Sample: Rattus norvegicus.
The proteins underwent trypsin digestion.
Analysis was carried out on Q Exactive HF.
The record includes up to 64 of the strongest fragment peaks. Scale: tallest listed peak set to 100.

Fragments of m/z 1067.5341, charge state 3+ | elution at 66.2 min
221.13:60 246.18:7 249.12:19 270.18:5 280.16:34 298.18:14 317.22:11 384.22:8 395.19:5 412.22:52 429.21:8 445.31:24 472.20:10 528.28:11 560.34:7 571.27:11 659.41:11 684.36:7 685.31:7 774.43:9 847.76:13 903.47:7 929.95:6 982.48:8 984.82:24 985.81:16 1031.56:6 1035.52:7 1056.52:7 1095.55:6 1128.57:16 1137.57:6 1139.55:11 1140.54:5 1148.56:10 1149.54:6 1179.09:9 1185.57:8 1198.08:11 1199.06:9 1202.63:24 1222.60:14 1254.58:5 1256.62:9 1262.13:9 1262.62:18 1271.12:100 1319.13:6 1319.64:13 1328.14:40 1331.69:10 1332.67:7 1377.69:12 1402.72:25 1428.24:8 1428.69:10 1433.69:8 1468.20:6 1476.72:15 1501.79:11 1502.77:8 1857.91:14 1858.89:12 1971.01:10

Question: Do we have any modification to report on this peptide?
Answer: Yes. To be listed: N-ethylmaleimide on C14.

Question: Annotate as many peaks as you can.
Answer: a2 221.13, y2 246.18, b2 249.12, int. PTV-H2O 280.16, int. PTV 298.18, y3 317.22, int. PTVN 412.22, b4-H2O 429.21, y4 445.31, int. PSTGE 472.20, b5-H2O 528.28, y5 560.34, int. PSTGEV 571.27, y6 659.41, y7 774.43, y8 903.47, y27 3+ 984.82, y9 1031.56, y18 2+ 1035.52, y20 2+ 1128.57, b21-H2O 2+ 1140.54, b21 2+ 1149.54, y21 2+ 1179.09, y11 1202.63, y22 2+ 1222.60, y23-H2O 2+ 1262.13, y23-NH3 2+ 1262.62, y23 2+ 1271.12, y24-H2O 2+ 1319.13, y24-NH3 2+ 1319.64, y24 2+ 1328.14, y12 1331.69, y25 2+ 1377.69, y13 1402.72, b26-H2O 2+ 1433.69, y27-NH3 2+ 1468.20, y27 2+ 1476.72, y14 1501.79, y16 1857.91, y17 1971.01

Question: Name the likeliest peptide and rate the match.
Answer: TFPTVNPSTGEVIC(nem)QVAEGNKEDVDKAVK
Est. probability: 0.99
Lower-ranked matches: none in contention